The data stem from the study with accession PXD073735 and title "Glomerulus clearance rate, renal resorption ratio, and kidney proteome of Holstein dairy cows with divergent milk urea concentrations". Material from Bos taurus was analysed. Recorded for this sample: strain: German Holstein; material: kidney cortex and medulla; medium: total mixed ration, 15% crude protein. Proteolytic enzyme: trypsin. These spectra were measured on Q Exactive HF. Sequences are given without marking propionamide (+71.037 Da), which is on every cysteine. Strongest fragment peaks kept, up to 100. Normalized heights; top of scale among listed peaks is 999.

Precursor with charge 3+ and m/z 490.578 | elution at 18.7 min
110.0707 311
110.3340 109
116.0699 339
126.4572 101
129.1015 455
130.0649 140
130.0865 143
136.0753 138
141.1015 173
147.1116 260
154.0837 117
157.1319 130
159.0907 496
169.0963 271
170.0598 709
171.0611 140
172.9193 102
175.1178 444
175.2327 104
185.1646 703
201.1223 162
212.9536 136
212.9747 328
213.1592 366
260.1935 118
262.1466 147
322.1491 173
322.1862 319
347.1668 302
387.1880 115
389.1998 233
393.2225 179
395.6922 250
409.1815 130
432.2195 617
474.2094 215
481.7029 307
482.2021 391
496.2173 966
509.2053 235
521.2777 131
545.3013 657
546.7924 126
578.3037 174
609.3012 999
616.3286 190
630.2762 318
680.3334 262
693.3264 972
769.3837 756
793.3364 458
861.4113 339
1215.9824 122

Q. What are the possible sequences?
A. ALHAQGDPALSM[+15.9949]SR [99%]

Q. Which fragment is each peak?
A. 175.1178 y1 +R, 262.1466 y2 +S, 409.1815 y3 +M[+15.9949], 496.2173 y4 +S, 609.3012 y5 +L, 680.3334 y6 +A, 389.1998 y7++ +P, 322.1862 b3 +ALH, 393.2225 b4 +A, 521.2777 b5 +Q, 578.3037 b6 +G, 693.3264 b7 +D, 347.1668 b7++, 395.6922 b8++ +P, 861.4113 b9 +A, 432.2195 y4-CH4SO, 545.3013 y5-CH4SO, 387.1880 b8-NH3++, 157.1319 a2, 110.0707 immonium H

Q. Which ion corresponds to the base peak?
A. That's y5 at m/z 609.3012, in other words the last 5 residues (LSMSR), charge 1+.

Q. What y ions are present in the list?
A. y1, y2, y3, y4, y5, y6 and y7.

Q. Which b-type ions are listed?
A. b3, b4, b5, b6, b7, b8 and b9.

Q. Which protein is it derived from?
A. Protein farnesyltransferase subunit beta (FNTB, P49355), residues 314 to 327.